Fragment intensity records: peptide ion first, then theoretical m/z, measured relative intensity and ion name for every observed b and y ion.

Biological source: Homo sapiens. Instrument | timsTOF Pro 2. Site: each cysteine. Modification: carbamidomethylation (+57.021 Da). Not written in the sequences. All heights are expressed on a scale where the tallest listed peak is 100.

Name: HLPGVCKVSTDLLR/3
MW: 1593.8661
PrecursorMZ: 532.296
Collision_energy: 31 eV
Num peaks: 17
251.150 85 b2
401.287 67 y3
466.282 37 y8 2+
504.293 44 b5
516.314 29 y4
546.298 18 y9 2+
617.362 25 y5
624.342 36 y11 2+
664.324 22 b6
672.869 43 y12 2+
704.394 37 y6
729.411 22 y13 2+
803.462 100 y7
931.557 22 y8
1091.588 19 y9
1190.656 46 y10
1247.678 19 y11

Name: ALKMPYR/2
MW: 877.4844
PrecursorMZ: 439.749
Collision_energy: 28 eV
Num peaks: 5
338.182 29 y2
435.235 32 y3
444.264 55 b4
566.276 100 y4
694.370 9 y5

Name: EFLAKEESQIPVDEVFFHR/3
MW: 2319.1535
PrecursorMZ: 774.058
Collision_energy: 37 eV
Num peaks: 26
277.118 69 b2
312.178 16 y2
390.202 17 b3
459.246 47 y3
467.729 18 b8 2+
475.230 17 y7 2+
524.764 31 y8 2+
531.759 38 b9 2+
573.291 100 y9 2+
606.315 56 y4
629.833 20 y10 2+
705.383 49 y5
718.377 20 b6
834.426 20 y6
847.420 15 b7
931.465 25 b16 2+
934.452 41 b8
949.453 68 y7
965.987 9 y16 2+
1022.529 38 y17 2+
1048.521 35 y8
1062.510 29 b9
1145.574 51 y9
1175.594 34 b10
1258.658 8 y10
1371.715 10 b12

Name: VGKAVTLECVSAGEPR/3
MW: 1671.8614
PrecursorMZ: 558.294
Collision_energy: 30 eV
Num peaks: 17
272.172 67 y2
285.192 7 b3
356.229 29 b4
401.214 7 y3
455.298 16 b5
458.236 40 y4
529.273 51 y5
529.289 32 b10 2+
556.345 18 b6
616.305 100 y6
669.429 17 b7
715.373 62 y7
798.472 8 b8
875.404 14 y8
958.503 18 b9
1004.447 8 y9
1117.531 25 y10

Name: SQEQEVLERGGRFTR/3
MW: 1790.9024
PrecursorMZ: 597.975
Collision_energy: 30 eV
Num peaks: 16
345.140 18 b3
423.235 9 y3
425.244 52 y7 2+
546.307 44 y9 2+
578.783 29 b10 2+
595.841 100 y10 2+
602.242 23 b5
660.363 18 y11 2+
685.345 68 b12 2+
693.379 60 y6
724.392 72 y12 2+
758.879 35 b13 2+
788.913 34 y13 2+
809.403 27 b14 2+
852.942 17 y14 2+
1156.559 41 b10

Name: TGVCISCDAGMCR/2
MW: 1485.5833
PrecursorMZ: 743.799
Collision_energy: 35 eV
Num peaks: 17
258.145 19 b3
335.150 22 y2
418.175 42 b4
466.190 8 y3
523.212 33 y4
531.260 13 b5
594.249 14 y5
618.292 23 b6
709.276 22 y6
869.306 27 y7
893.349 3 b8
956.338 100 y8
964.386 14 b9
1069.422 23 y9
1152.448 8 b11
1229.453 23 y10
1328.521 11 y11

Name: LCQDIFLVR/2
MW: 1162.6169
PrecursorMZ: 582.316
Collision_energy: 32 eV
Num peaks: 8
274.122 100 b2
387.271 53 y3
517.208 36 b4
534.340 70 y4
647.424 29 y5
762.451 34 y6
890.509 15 y7
1050.540 15 y8

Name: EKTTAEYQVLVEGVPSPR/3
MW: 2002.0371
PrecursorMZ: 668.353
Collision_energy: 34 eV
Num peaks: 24
258.145 50 b2
272.172 9 y2
359.204 21 y3
412.195 17 b7 2+
456.257 78 y4
460.240 45 b4
476.225 33 b8 2+
531.277 29 b5
555.325 21 y5
582.301 25 b10 2+
612.346 40 y6
660.320 36 b6
696.356 20 b12 2+
724.867 54 b13 2+
741.389 100 y7
823.383 21 b7
840.457 10 y8
873.457 28 y16 2+
951.442 17 b8
953.541 22 y9
1050.510 33 b9
1052.610 27 y10
1163.594 33 b10
1180.668 18 y11

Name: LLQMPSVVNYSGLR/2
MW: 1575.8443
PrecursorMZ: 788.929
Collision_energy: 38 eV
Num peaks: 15
227.175 9 b2
345.224 8 y3
355.234 100 b3
432.257 5 y4
486.274 17 b4
595.320 13 y5
709.363 16 y6
769.428 17 b7
808.431 14 y7
907.500 4 y8
994.532 9 y9
1091.584 43 y10
1222.625 8 y11
1350.683 4 y12
1402.740 8 b13